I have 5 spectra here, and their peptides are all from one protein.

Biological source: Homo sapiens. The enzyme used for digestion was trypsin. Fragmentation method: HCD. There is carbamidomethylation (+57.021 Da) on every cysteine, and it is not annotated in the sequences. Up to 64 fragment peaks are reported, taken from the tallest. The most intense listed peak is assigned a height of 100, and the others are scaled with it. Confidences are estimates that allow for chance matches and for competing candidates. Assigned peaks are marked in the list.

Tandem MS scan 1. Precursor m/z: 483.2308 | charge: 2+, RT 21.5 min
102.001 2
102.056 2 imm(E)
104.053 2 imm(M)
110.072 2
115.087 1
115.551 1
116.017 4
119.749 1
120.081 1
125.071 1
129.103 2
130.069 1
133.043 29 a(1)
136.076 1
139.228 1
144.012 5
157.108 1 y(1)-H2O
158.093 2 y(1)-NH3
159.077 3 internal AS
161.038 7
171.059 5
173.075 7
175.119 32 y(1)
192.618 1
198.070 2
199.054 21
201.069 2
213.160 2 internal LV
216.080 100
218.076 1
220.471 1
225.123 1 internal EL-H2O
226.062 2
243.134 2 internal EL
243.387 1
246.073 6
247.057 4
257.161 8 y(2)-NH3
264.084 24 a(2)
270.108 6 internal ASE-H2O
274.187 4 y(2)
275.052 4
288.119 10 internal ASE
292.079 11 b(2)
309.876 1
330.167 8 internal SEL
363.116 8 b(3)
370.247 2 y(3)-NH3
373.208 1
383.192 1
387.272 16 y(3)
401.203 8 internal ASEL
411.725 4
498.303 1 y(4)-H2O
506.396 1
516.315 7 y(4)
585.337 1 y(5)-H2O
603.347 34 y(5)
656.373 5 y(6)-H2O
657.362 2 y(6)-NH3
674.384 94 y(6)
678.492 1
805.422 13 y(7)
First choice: CMASELVR
Posterior probability: 99%

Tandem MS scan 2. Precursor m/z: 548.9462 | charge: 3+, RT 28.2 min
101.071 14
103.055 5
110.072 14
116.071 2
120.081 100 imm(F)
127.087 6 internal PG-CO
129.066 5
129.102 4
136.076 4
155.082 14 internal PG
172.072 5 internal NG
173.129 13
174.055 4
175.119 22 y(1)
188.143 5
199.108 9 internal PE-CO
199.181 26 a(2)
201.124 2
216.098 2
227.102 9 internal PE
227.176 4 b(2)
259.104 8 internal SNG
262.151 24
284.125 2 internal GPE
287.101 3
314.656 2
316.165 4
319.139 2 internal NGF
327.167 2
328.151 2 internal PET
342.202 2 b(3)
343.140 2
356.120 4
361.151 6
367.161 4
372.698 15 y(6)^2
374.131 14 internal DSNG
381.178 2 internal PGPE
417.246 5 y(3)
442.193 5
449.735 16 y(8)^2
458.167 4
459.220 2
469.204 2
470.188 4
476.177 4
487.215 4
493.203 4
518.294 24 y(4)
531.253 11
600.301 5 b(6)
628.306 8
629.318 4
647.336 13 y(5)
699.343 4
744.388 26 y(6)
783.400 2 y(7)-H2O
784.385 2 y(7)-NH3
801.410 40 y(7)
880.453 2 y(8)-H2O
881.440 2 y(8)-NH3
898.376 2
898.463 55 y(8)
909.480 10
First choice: IIDSNGFPGPETLER
Posterior probability: 99%

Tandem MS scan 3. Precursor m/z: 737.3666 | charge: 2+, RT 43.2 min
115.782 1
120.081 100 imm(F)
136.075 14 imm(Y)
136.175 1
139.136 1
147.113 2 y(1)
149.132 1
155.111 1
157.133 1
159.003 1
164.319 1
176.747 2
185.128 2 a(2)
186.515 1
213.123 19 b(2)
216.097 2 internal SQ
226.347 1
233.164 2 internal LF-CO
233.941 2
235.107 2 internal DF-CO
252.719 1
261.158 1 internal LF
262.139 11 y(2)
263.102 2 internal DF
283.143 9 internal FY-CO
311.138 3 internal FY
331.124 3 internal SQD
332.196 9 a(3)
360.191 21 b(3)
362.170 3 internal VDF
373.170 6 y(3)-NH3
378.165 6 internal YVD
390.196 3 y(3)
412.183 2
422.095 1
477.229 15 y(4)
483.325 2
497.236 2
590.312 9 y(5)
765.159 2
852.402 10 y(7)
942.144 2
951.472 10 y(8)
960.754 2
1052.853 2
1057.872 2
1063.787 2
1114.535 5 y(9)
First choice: (+42.01)-GLFYVDFLSQDK
Posterior probability: 99%

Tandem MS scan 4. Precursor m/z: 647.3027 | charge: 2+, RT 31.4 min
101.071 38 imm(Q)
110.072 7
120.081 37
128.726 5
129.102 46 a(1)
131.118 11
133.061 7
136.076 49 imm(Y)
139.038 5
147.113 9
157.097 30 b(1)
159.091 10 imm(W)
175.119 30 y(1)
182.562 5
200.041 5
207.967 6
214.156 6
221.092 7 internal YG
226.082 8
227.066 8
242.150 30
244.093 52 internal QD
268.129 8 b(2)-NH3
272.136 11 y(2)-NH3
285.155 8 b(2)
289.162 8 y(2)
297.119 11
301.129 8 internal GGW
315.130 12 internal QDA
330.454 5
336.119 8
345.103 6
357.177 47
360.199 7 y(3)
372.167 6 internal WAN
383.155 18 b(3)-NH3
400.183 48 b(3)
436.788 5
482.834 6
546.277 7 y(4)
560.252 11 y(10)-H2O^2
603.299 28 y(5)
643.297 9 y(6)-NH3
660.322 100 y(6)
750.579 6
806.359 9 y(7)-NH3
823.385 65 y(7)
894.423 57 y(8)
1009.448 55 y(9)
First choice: (+43.01)-LQDAYGGWANR
Posterior probability: 99%

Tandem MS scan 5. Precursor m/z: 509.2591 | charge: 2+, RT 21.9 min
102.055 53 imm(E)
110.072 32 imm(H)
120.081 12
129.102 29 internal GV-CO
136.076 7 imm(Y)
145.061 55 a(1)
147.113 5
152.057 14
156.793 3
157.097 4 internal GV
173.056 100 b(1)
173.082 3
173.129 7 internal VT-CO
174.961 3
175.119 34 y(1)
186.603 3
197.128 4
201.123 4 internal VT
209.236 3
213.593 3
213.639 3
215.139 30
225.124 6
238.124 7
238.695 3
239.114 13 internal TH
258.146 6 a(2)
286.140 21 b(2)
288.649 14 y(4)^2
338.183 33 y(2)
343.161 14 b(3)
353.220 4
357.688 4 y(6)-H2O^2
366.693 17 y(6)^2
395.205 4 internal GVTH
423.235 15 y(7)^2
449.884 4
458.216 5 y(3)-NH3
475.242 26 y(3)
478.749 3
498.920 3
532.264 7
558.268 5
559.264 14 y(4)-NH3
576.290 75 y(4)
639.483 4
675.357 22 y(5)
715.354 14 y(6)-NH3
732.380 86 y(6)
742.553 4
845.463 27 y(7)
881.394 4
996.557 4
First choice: (+43.01)-ELGVTHYR
Posterior probability: 99%

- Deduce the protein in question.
  Klotho (KL, Q9UEF7).

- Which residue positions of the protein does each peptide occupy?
  ELGVTHYR (141-148), LQDAYGGWANR (200-210), GLFYVDFLSQDK (475-486), CMASELVR (621-628), IIDSNGFPGPETLER (947-961).

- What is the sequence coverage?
  Coverage: 54 of 1012 residues, 5%.